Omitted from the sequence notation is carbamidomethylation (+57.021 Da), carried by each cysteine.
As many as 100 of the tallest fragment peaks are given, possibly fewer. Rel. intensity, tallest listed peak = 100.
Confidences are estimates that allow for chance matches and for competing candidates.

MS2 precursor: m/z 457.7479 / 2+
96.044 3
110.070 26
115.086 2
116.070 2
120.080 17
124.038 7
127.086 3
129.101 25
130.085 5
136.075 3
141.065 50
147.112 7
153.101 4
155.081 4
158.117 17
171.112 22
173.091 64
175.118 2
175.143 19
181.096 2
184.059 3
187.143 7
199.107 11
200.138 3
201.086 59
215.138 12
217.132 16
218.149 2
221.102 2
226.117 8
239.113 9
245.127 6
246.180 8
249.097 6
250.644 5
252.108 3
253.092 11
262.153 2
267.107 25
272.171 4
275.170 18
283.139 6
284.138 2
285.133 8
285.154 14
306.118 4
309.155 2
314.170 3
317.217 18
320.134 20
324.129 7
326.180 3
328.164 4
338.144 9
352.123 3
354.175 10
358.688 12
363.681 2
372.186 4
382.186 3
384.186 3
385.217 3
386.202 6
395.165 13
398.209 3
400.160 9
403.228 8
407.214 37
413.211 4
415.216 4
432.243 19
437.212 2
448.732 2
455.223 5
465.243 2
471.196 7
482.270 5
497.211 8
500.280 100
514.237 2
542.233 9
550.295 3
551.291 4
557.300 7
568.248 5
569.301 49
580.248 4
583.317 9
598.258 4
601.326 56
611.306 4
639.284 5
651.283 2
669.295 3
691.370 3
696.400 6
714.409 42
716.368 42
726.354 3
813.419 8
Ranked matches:
#1 GE(+14.02)ITPQGAK (confidence 0.90)
Theoretical neutral mass: 913.4869 Da | Precursor error: -6.2 ppm | Matched intensity: 39% | Protein's organism: Flavobacterium johnsoniae | Neutral mass: 913.481 Da
Peak labels: 147.112 = y(1) | 218.149 = y(2) | 275.170 = y(3) | 403.228 = y(4) | 500.280 = y(5) | 250.644 = y(5)^2 | 601.326 = y(6) | 714.409 = y(7) | 201.086 = b(2) | 314.170 = b(3) | 415.216 = b(4) | 129.101 = y(1)-18 | 130.085 = y(1)-17 | 200.138 = y(2)-18 | 385.217 = y(4)-18 | 386.202 = y(4)-17 | 583.317 = y(6)-18 | 696.400 = y(7)-18 | 173.091 = a(2) | 283.139 = PQG internal | 354.175 = PQGA internal | 384.186 = TPQG internal

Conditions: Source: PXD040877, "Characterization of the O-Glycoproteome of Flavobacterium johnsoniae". Derived from Flavobacterium johnsoniae UW101. Digestion: trypsin. Instrument | Orbitrap Fusion Lumos.